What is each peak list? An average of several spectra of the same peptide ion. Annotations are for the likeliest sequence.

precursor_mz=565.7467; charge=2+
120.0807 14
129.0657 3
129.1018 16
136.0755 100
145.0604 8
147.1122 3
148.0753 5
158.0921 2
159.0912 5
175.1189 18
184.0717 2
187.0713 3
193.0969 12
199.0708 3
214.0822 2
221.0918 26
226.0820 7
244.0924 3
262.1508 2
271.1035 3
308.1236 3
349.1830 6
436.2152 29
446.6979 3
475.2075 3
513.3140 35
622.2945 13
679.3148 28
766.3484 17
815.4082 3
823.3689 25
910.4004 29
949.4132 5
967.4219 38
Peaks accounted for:
175.1189 → y1
262.1508 → y2
349.1830 → y3
436.2152 → y4
622.2945 → y5
679.3148 → y6
766.3484 → y7
823.3689 → y8
910.4004 → y9
967.4219 → y10
221.0918 → b2
308.1236 → b3
158.0921 → y1-NH3
446.6979 → y9-H2O²⁺
949.4132 → y10-H2O
475.2075 → y10-H2O²⁺
193.0969 → a2
145.0604 → GS internal
136.0755 → immonium Y
159.0912 → immonium W
Best hit: YGSGSGWSSSR (0.99)
Modifications: none; Chemical formula: C47H67N15O18; Monoisotopic mass: 1129.4789 Da; Intensity explained: 78%; Bond coverage: 10 of 10; Source protein: Hornerin (HRNR, Q86YZ3); Residues the ladder does not order: none

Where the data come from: The biological source of the sample is Homo sapiens. Acquired with HCD fragmentation.